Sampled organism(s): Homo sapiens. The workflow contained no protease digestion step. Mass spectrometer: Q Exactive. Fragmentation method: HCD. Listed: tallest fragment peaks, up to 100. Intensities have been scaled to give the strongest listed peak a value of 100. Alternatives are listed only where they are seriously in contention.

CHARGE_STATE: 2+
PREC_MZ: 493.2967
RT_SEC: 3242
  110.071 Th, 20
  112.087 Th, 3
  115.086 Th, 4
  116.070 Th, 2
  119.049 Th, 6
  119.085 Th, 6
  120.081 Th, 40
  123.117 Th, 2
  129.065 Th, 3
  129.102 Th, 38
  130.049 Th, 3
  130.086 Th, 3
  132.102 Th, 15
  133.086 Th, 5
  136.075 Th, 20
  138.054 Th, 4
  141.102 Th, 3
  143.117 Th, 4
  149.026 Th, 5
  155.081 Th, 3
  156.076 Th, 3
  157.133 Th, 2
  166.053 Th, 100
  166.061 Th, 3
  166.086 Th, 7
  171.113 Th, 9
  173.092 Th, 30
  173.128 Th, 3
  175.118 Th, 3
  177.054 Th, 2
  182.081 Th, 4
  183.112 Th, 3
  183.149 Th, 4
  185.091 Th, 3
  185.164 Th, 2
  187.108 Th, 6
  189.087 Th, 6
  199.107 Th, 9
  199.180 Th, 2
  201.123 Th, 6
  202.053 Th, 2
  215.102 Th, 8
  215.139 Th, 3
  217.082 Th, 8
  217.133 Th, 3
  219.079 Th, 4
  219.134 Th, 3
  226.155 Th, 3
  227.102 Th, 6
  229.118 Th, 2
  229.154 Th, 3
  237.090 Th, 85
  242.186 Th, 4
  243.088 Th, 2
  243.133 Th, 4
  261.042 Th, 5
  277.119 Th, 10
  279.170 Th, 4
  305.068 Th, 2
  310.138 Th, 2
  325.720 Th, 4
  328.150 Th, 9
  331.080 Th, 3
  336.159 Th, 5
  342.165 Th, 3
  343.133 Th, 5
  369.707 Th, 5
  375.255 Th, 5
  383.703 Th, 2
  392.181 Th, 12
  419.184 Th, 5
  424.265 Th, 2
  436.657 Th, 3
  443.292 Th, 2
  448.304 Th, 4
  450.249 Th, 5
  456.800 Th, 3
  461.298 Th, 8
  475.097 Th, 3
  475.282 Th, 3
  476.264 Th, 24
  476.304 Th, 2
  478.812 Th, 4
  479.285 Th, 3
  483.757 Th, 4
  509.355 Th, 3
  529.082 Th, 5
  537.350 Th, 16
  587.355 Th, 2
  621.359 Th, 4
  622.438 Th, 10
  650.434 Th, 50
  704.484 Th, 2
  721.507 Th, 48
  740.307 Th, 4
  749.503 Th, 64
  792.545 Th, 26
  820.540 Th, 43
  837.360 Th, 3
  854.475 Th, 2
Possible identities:
1. RPLGLLVAM[Oxidation] (confidence 99%)
Calculated mass: 984.5790 Da | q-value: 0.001 | Protein: CD320 antigen (CD320, Q9NPF0) | Location: 260-268 | Observed mass: 984.579 Da
Annotated peaks: 112.087 -> imm R-NH3 | 166.053 -> y1 | 173.092 -> y2-CH4SO | 219.079 -> y2-H2O | 237.090 -> y2 | 325.720 -> b6²⁺ | 336.159 -> y3 | 375.255 -> b7²⁺ | 424.265 -> b4 | 461.298 -> prec-CH4SO²⁺ | 509.355 -> a5 | 537.350 -> b5 | 622.438 -> a6 | 650.434 -> b6 | 721.507 -> a7 | 749.503 -> b7 | 792.545 -> a8 | 820.540 -> b8